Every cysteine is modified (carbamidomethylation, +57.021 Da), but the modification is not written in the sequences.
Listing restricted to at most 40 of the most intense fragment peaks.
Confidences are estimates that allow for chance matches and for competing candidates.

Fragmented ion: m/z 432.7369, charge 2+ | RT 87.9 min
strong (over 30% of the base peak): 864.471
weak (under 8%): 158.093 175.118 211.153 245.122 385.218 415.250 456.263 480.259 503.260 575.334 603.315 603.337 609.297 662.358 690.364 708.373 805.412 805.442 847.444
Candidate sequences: {"RVEAFSR": "99%"}
Modified residues: none; Elemental formula: C37H61N13O11; Calculated mass: 863.4613 Da; Mass error: -2.4 ppm; Explained intensity: 88%; Precursor neutral mass: 863.459 Da; Stretches of unproven order: none
Assigned peaks: 158.09 [y(1)-NH3]; 175.12 [y(1)]; 245.12 [y(2)-NH3]; 385.22 [b(3)]; 456.26 [b(4)]; 480.26 [y(4)]; 575.33 [a(5)]; 603.32 [b(5)]; 609.30 [y(5)]; 662.36 [a(6)]; 690.36 [b(6)]; 708.37 [y(6)]; 864.47 [precursor]

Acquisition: Sample conditions: organism: Helicobacter pylori. The protease here was trypsin.